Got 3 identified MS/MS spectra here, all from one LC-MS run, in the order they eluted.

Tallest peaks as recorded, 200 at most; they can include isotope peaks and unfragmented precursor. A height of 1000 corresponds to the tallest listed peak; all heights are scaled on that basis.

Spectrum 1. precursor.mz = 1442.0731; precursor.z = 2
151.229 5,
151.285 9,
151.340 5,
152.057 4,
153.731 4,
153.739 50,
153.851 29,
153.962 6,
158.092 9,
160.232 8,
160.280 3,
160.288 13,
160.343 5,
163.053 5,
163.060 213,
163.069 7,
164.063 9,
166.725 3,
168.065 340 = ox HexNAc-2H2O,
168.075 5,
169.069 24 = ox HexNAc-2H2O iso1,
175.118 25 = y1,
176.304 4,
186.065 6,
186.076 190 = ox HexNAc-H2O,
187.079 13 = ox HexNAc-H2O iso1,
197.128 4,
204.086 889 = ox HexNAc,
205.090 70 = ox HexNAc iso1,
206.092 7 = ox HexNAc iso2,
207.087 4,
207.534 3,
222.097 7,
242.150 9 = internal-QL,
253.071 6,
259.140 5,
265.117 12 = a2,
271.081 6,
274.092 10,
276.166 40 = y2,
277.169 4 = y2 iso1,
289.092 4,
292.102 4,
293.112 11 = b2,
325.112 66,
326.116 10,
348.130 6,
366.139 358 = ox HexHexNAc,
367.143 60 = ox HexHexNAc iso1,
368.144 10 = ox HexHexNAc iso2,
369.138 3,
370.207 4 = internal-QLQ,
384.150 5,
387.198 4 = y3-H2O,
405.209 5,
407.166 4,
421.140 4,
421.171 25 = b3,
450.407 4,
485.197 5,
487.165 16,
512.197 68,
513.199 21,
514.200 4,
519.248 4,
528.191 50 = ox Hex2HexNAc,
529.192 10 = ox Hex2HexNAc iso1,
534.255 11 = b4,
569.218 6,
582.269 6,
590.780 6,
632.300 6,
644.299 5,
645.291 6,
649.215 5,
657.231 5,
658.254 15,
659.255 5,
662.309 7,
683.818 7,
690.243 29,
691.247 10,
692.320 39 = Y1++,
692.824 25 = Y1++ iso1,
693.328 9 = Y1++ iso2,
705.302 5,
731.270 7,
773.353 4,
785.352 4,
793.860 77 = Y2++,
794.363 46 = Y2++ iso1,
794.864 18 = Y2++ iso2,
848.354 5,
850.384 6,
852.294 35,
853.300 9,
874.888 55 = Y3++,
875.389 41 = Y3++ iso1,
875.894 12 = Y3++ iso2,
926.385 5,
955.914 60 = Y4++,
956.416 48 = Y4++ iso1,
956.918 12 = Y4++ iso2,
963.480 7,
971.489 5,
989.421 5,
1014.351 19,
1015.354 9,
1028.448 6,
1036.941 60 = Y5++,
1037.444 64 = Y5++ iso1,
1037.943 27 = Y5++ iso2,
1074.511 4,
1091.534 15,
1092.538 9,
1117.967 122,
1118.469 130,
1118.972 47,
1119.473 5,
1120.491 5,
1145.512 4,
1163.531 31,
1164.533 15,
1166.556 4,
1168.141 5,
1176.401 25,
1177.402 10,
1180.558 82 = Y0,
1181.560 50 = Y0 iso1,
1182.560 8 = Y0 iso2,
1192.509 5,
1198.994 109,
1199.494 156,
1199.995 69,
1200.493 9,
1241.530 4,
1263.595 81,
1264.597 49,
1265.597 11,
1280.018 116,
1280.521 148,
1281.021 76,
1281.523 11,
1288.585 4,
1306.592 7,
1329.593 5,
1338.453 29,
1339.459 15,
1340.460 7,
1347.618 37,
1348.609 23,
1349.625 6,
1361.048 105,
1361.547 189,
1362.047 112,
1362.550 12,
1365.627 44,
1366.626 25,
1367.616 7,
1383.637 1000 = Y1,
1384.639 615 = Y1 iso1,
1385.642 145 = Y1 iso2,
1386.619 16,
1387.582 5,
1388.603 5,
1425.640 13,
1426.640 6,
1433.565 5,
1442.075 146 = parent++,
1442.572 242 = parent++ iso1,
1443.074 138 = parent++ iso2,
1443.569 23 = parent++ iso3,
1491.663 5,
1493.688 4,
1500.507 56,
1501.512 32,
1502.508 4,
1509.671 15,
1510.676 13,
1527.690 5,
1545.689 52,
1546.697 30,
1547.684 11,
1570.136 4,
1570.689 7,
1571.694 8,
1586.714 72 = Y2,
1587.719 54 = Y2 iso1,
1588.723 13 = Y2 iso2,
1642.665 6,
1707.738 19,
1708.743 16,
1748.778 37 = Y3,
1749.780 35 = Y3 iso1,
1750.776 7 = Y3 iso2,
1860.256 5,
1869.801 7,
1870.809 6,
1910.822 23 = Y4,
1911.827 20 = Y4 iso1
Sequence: YEQLQNETR plus an N-glycan near 1703 Da; its composition is open
Certainty: 0.90
Other possibilities: n/a

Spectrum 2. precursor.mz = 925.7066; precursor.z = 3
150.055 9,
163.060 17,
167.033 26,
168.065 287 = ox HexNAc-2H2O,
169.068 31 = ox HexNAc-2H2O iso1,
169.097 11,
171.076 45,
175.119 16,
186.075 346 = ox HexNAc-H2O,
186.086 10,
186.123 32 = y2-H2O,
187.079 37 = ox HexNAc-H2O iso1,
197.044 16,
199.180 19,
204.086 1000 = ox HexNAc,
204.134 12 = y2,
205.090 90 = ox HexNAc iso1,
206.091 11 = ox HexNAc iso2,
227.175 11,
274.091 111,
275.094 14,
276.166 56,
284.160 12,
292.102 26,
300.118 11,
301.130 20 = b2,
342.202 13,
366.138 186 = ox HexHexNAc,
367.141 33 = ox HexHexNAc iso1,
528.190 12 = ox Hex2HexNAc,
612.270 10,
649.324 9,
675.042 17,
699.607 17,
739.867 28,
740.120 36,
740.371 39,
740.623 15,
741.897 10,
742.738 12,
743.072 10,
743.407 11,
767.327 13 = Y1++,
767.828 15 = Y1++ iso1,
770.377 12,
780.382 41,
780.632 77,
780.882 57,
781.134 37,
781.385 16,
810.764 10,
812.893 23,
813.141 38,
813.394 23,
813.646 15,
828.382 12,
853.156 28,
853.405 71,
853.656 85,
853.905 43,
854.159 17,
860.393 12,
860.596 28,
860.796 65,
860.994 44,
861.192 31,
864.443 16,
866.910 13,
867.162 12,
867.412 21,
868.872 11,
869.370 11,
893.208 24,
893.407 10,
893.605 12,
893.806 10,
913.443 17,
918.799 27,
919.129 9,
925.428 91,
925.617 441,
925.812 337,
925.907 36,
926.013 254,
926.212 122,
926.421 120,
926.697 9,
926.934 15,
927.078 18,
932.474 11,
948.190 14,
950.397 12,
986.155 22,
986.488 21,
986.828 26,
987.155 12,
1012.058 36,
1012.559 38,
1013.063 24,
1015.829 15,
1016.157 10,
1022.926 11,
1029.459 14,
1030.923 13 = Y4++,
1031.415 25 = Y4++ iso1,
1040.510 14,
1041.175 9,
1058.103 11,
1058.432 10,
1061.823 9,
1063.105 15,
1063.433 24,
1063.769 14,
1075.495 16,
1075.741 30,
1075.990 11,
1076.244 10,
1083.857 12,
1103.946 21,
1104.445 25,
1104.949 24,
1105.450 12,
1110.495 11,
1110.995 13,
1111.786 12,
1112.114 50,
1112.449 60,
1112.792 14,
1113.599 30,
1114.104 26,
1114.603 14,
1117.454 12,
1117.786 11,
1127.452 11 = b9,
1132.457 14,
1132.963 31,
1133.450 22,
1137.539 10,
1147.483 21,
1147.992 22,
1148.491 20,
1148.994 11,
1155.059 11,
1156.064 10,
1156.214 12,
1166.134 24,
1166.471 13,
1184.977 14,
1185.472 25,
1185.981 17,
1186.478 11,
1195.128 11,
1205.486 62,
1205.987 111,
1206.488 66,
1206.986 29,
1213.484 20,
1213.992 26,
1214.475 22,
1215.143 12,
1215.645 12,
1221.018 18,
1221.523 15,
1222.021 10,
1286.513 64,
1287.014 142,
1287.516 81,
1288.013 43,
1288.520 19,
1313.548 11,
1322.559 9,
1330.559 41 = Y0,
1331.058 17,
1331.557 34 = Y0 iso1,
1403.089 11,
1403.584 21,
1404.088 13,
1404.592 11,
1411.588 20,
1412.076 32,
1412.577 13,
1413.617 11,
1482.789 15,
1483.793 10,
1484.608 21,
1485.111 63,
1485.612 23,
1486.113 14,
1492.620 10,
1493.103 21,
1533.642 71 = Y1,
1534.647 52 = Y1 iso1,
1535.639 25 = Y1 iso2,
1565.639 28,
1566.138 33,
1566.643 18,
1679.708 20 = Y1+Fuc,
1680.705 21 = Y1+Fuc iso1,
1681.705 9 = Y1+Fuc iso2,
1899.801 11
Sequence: YHYNGTFEDGK with an N-glycan of about 1445 Da, composition not settled
Certainty: 0.90
Other possibilities: n/a

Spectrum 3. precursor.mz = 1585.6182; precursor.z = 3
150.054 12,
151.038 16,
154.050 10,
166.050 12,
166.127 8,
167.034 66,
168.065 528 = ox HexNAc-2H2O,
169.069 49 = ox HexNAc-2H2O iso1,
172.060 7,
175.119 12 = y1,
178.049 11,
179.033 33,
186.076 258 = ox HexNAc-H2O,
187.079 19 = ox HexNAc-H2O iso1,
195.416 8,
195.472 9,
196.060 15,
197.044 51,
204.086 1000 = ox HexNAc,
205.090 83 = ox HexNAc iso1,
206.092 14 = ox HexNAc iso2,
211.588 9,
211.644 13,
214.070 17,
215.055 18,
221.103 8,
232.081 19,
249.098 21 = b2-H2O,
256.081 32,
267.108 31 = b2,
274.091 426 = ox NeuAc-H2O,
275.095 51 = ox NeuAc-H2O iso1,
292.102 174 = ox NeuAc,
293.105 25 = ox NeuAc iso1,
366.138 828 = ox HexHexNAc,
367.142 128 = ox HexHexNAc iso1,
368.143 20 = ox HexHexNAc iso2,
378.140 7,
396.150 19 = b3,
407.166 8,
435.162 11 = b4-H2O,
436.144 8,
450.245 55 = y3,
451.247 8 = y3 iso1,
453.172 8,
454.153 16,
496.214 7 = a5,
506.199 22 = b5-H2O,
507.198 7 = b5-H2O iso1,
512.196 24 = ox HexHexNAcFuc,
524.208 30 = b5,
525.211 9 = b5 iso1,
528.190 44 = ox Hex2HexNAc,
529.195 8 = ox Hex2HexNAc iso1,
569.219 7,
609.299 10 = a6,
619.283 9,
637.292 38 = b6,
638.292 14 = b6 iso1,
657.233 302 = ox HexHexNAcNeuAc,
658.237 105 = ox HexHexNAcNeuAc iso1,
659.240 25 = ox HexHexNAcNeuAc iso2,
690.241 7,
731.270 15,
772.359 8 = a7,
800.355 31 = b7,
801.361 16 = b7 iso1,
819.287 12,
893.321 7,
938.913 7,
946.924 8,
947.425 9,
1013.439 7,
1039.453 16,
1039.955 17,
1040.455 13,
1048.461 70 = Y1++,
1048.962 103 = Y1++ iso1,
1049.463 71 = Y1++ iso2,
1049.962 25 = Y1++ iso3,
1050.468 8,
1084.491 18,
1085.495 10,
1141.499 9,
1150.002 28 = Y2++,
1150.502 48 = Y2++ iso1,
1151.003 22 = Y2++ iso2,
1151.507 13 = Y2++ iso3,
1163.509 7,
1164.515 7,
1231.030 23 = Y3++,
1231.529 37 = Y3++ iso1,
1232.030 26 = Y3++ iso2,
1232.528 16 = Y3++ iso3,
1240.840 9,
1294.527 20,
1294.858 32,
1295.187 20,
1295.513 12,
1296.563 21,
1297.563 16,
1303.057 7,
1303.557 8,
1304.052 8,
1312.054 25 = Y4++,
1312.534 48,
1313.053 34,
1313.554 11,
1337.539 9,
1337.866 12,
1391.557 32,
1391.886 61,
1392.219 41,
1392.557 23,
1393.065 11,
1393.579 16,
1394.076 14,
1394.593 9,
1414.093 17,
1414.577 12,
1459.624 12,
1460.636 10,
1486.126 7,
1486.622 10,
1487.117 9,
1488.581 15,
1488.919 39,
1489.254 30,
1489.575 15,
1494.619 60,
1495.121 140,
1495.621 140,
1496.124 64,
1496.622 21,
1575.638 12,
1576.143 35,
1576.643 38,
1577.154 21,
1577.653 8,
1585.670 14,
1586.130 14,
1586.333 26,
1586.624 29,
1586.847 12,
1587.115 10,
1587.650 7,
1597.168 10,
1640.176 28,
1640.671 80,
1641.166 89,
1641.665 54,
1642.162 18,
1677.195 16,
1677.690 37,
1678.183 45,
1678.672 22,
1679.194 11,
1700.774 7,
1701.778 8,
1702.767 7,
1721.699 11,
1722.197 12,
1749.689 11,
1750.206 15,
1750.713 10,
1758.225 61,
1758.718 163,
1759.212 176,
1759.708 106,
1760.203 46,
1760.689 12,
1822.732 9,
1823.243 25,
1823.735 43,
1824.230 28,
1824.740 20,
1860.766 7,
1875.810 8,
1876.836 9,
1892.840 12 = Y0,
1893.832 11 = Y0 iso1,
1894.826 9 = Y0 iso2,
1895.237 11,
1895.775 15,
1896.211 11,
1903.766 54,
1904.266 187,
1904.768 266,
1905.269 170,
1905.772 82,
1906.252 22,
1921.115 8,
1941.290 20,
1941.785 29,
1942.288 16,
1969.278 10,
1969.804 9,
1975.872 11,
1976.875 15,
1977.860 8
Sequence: EHEGAIYPDNTTDFQR carrying about 2862 Da of N-glycan of unsettled composition
Certainty: 0.90
Other possibilities: n/a

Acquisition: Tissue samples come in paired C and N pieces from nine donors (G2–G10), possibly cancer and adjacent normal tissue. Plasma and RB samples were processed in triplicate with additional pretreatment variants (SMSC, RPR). Digested with trypsin. Fragmentation mode: HCD.